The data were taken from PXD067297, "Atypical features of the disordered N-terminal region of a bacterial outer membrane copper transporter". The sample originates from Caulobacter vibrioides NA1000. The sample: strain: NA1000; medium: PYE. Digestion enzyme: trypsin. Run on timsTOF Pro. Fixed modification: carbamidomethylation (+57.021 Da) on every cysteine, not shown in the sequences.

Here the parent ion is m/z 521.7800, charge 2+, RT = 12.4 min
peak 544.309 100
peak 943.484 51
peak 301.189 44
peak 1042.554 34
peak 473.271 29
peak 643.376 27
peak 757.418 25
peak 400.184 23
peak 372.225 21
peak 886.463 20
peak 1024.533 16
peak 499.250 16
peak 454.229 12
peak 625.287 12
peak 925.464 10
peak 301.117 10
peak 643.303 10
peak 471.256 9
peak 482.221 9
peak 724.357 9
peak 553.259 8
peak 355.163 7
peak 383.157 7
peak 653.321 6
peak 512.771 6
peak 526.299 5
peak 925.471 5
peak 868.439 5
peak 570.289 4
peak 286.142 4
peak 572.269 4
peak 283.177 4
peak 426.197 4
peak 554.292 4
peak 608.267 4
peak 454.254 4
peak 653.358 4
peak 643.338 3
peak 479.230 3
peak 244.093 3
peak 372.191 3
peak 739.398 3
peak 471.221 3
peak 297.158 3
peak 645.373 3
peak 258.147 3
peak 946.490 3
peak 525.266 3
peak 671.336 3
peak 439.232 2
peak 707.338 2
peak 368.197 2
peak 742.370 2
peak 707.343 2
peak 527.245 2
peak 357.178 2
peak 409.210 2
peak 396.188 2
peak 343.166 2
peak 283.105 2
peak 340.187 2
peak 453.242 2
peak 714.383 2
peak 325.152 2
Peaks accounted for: y3 = 301.19, y4 = 372.23, y5 = 473.27, y6 = 544.31, y7 = 643.38, y8 = 757.42, y9 = 886.46, y10 = 943.48, b3 = 286.14, b4 = 400.18, b5 = 499.25, b6 = 570.29, b7 = 671.34, b8 = 742.37, y3-H2O = 283.18, y6-H2O = 526.30, y10-H2O = 925.47, b4-NH3 = 383.16, b5-NH3 = 482.22, b6-NH3 = 553.26, b7-H2O = 653.32, b8-H2O = 724.36, a3 = 258.15, a5 = 471.26, a7 = 643.34, a8 = 714.38, precursor-H2O²⁺ = 512.77, precursor = 1042.55, int(EN) = 244.09, int(GEN-H2O) = 283.11, int(GEN) = 301.12
Hits: {"VGENVATAPGK": "99%"}
Molecular formula: C44H75N13O16
Calculated monoisotopic mass: 1041.5455 Da
Precursor error: -0.0 ppm
Matched intensity: 78%
Cleavages seen: 8 of 10
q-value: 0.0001
Taxon: Caulobacter vibrioides
Measured neutral mass: 1041.545 Da